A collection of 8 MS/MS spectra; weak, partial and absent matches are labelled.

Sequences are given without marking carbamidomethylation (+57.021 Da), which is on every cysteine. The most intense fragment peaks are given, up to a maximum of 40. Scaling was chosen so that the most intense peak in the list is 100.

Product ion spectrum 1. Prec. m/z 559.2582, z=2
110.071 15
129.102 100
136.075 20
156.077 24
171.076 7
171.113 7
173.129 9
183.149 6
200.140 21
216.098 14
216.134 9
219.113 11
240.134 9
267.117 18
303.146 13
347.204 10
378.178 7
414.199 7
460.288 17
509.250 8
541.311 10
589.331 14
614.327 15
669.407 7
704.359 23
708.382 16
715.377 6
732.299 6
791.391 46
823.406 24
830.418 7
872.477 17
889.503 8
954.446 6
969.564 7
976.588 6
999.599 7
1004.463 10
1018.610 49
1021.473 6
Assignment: YMDAKNRGY
Confidence: probable
Modifications: none
Precursor mass error: -0.3 ppm
Order not shown by the fragments: A4-K5, N6-Y9
Fragment ions:
imm. Y: 136.075
a_2: 267.117
y_3-17: 378.178
y_4: 509.250
y_6: 708.382
y_7: 823.406
y_8: 954.446

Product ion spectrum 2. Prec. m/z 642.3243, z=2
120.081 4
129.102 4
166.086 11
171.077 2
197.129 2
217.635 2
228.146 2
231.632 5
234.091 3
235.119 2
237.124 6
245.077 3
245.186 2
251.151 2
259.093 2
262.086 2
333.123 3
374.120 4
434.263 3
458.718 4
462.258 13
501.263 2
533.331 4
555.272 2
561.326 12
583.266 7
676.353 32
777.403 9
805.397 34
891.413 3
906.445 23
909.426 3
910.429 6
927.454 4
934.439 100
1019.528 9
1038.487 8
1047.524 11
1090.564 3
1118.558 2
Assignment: RAPHVDEEIAF
Confidence: secure
Modifications: none
Precursor mass error: +2.7 ppm
Order not shown by the fragments: R1-A2, P3-H4
Fragment ions:
imm. F: 120.081
y_1: 166.086
b_2: 228.146
internal-PH: 235.119
y_2: 237.124
internal-DE: 245.077
internal-EE: 259.093
internal-DEE: 374.120
a_4: 434.263
b_8-18^2: 458.718
b_4: 462.258
a_5: 533.331
y_10-18^2: 555.272
b_5: 561.326
b_6: 676.353
a_7: 777.403
b_7: 805.397
a_8: 906.445
b_8: 934.439
a_9: 1019.528
y_9-18: 1038.487
b_9: 1047.524
a_10: 1090.564
b_10: 1118.558

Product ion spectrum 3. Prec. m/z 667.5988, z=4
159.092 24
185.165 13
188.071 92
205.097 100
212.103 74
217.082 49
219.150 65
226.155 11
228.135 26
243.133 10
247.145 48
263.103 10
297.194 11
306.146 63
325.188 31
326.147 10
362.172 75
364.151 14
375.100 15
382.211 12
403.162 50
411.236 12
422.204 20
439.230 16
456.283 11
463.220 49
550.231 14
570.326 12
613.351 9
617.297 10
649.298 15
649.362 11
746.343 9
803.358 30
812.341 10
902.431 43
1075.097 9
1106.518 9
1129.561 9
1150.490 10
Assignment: not identified

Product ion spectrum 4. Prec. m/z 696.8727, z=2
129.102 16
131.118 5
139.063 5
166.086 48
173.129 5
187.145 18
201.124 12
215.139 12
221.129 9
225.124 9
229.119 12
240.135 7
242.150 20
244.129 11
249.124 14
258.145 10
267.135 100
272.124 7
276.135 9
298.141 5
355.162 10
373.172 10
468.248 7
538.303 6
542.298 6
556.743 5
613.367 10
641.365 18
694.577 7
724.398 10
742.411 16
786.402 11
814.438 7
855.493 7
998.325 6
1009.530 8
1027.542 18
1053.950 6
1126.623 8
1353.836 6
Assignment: LQDKGVTIDGVTF
Confidence: secure
Modifications: none
Precursor mass error: +0.9 ppm
Order not shown by the fragments: L1-Q2, D3-G5, D9-G10
Fragment ions:
y_1: 166.086
internal-VT-28: 173.129
internal-TI-28: 187.145
internal-VT: 201.124
internal-TI: 215.139
b_2-17: 225.124
internal-ID: 229.119
internal-GVT-18: 240.135
b_2: 242.150
internal-DK: 244.129
y_2-18: 249.124
internal-GVT: 258.145
y_2: 267.135
internal-DGV: 272.124
internal-DGVT: 373.172
b_4-17: 468.248
b_5: 542.298
a_6: 613.367
b_6: 641.365
b_7-18: 724.398
b_7: 742.411
b_8: 855.493
b_10-18: 1009.530
b_10: 1027.542
b_11: 1126.623

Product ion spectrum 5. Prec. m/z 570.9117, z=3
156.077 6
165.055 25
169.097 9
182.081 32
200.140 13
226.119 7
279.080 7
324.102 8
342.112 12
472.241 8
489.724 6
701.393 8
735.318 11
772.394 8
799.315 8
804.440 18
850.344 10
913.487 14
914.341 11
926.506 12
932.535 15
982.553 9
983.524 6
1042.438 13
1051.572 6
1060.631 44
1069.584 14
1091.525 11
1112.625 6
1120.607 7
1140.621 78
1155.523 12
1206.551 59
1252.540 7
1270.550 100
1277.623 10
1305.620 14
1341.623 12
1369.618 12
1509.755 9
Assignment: unknown

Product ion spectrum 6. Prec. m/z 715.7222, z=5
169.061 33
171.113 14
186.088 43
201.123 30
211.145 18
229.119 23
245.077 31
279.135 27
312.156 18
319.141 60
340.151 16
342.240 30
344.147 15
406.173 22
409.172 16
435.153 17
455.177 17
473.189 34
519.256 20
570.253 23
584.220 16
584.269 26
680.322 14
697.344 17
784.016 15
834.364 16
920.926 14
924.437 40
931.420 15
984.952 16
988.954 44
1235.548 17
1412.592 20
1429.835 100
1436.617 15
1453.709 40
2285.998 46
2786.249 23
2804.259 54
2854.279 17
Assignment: GQEDIDIPKNDDHEEQEEPRAPTPAEDLSHY
Confidence: probable
Modifications: none
Precursor mass error: -0.6 ppm
Order not shown by the fragments: G1-Q2, E3-I7, P8-D11, D12-E14, E15-E18, P19-T23, A25-D27, H30-Y31
Fragment ions:
b_2-17: 169.061
b_2: 186.088
y_2: 319.141
internal-DID: 344.147
y_3: 406.173
internal-EDID: 473.189
y_4: 519.256
internal-PKNDD: 570.253
y_20^3: 784.016
y_7: 834.364
y_8: 931.420
y_17^2: 984.952
y_13: 1453.709
y_24-18: 2786.249
y_24: 2804.259

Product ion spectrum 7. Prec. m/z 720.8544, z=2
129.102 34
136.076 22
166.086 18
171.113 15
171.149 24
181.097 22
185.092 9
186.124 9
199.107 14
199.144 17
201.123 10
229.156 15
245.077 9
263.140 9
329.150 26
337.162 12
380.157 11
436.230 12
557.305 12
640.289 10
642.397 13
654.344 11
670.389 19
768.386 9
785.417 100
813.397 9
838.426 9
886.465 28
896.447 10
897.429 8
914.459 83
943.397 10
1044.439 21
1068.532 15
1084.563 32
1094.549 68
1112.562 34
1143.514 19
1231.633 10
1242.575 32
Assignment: RGEITLDEPTFY
Confidence: probable
Modifications: none
Precursor mass error: +0.7 ppm
Order not shown by the fragments: R1-T5, P9-T10, F11-Y12
Fragment ions:
imm. Y: 136.076
internal-PT-28: 171.113
internal-PT-18: 181.097
internal-PT: 199.107
internal-DE: 245.077
y_2: 329.150
b_5: 557.305
a_6: 642.397
b_6: 670.389
b_7-17: 768.386
b_7: 785.417
a_8: 886.465
b_8-18: 896.447
b_8-17: 897.429
b_8: 914.459
a_10: 1084.563
b_10-18: 1094.549
b_10: 1112.562

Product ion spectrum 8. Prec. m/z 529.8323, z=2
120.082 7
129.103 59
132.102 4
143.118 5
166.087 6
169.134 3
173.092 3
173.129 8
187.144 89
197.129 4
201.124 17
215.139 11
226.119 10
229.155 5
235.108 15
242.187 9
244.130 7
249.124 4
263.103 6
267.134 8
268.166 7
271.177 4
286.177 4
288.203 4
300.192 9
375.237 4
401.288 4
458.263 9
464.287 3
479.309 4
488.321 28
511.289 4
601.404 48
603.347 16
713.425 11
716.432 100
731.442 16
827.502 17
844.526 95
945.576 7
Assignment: none found

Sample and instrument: Taxon: Caenorhabditis elegans. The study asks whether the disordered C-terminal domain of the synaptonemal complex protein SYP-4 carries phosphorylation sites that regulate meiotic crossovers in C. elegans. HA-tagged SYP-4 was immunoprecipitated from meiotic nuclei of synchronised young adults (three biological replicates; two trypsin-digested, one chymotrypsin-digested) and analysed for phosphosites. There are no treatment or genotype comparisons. Enzymatic digestion was performed using chymotrypsin.